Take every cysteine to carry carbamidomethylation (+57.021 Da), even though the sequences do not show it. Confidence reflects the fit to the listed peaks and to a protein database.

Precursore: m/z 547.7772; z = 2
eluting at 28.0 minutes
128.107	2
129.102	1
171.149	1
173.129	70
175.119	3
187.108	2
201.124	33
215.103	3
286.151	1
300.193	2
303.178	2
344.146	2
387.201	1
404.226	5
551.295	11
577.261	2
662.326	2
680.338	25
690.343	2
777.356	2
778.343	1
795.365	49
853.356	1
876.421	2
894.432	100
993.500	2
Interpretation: TVVDEFTQR
Probability: 99%
Other candidates: n/a
Mods: none | Elemental formula: C47H75N13O17 | Share of listed intensity explained: 97% | Species: Ferrimicrobium acidiphilum | Residues whose order the peaks leave open: none
Fragment ions:
128.107	2 ?
129.102	1 ?
171.149	1 ?
173.129	70 a2
175.119	3 y1
187.108	2 int. VD-CO
201.124	33 b2
215.103	3 int. VD
286.151	1 y2-NH3
300.193	2 b3
303.178	2 y2
344.146	2 int. VDE
387.201	1 y3-NH3
404.226	5 y3
551.295	11 y4
577.261	2 ?
662.326	2 y5-H2O
680.338	25 y5
690.343	2 ?
777.356	2 y6-H2O
778.343	1 y6-NH3
795.365	49 y6
853.356	1 ?
876.421	2 y7-H2O
894.432	100 y7
993.500	2 y8

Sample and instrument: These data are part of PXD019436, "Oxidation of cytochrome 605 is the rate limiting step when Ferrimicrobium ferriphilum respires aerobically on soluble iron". The sample comes from Ferrimicrobium acidiphilum DSM 19497. Sample conditions: strain: DSM 19497; material: cells. Digested with trypsin. Fragment spectra were generated by HCD and measured on Orbitrap Fusion.